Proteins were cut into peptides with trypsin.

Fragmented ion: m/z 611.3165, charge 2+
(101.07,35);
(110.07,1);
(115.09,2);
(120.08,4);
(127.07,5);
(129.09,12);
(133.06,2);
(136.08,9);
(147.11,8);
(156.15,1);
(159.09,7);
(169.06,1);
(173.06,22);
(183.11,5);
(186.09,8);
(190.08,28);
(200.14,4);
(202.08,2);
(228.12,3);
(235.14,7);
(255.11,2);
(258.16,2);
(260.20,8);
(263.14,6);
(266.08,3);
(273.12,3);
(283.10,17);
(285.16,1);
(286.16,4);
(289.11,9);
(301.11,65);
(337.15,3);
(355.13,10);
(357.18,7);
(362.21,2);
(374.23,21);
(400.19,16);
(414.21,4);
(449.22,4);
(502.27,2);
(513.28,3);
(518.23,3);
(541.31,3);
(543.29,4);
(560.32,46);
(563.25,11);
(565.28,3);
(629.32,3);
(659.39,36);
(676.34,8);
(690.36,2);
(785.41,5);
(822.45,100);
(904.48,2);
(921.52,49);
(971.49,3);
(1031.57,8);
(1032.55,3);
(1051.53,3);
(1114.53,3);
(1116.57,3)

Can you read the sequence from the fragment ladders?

In neutral form, the 2+ precursor at m/z 611.3165 has a mass of 1220.618 Da.

We read the y series from the C-terminus, starting from water plus a proton (19.018):
y1 147.11: +128.09 = K
y2 260.20: +113.09 = L/I
y3 374.23: +114.03 = N
y4 560.32: +186.09 = W
y5 659.39: +99.07 = V
y6 822.45: +163.06 = Y
y7 921.52: +99.07 = V
The last y ion falls 300.11 short of MH+, which corresponds to a gap, perhaps H + Y, or N + W

b series, read from the N-terminus, beginning at a proton (1.007):
b2 173.06: +172.05 = a gap, perhaps D + G
b3 301.11: +128.05 = Q
b4 400.19: +99.08 = V
b5 563.25: +163.06 = Y

The steps fix [gap 172.05]QVYVWNLK, where a mass stands for residues that they leave open. Any L could be I.

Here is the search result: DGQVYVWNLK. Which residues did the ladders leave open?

Gap 172.05 -> DG (172.048)
Calculated mass 1220.619 Da; observed 1220.618 Da.

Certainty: 99%
Identified fragments: {"101.07": "Q immonium", "136.08": "Y immonium", "147.11": "y1", "159.09": "W immonium", "173.06": "b2", "186.09": "internal GQ", "258.16": "internal VW-CO", "260.20": "y2", "263.14": "internal VY", "273.12": "a3", "283.10": "b3-H2O", "285.16": "internal GQV", "286.16": "internal VW", "301.11": "b3", "362.21": "internal VYV", "374.23": "y3", "400.19": "b4", "414.21": "internal WNL", "449.22": "internal YVW", "513.28": "internal VWNL", "543.29": "y4-NH3", "560.32": "y4", "563.25": "b5", "659.39": "y5", "822.45": "y6", "904.48": "y7-NH3", "921.52": "y7", "1032.55": "y8-NH3"}